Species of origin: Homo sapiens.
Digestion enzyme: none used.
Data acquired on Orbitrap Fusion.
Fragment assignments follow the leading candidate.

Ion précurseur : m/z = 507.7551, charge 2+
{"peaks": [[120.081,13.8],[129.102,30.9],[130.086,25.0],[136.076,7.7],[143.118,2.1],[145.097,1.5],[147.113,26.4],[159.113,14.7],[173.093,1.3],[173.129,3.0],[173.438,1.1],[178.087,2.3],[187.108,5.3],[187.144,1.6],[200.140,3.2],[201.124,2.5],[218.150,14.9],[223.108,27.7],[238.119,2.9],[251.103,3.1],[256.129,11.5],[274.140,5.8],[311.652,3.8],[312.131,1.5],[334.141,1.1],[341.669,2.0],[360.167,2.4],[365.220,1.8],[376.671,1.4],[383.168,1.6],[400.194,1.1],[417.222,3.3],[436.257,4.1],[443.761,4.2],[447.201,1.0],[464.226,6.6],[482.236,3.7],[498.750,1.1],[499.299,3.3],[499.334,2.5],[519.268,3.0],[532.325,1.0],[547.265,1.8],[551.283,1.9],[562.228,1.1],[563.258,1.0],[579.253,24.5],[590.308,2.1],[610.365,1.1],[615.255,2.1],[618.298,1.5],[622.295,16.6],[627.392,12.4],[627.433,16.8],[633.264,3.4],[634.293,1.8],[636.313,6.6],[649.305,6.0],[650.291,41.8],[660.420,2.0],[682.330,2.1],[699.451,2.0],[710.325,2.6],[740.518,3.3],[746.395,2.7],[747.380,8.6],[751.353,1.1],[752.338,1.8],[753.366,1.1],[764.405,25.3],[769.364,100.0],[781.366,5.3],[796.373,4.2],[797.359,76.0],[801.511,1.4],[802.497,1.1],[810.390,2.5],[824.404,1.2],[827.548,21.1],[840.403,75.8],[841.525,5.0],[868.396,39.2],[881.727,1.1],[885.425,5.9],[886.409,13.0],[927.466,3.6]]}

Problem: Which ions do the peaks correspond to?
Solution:
| m/z | ion |
|---|---|
| 120.081 | immonium F |
| 129.102 | y1-H2O |
| 130.086 | y1-NH3 |
| 136.076 | immonium Y |
| 147.113 | y1 |
| 200.140 | y2-H2O |
| 201.124 | y2-NH3 |
| 218.150 | y2 |
| 223.108 | a2 |
| 251.103 | b2 |
| 334.141 | int. DAF |
| 365.220 | y3 |
| 400.194 | int. GRDA |
| 436.257 | y4 |
| 447.201 | b4-NH3 |
| 464.226 | b4 |
| 498.750 | parent-H2O^2 |
| 551.283 | y5 |
| 562.228 | b5-NH3 |
| 579.253 | b5 |
| 622.295 | a6 |
| 633.264 | b6-NH3 |
| 650.291 | b6 |
| 746.395 | y7-H2O |
| 747.380 | y7-NH3 |
| 764.405 | y7 |
| 769.364 | a7 |
| 797.359 | b7 |
| 840.403 | a8 |
| 868.396 | b8 |
| 927.466 | y8 |

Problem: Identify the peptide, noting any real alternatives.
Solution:
1) SYGRDAFAK, 0.99
Probable second peptide in the scan: SVSLPVRKK [z=2] - b2 187.108, b3 274.140, y5 627.433, y6 740.518, y7 827.548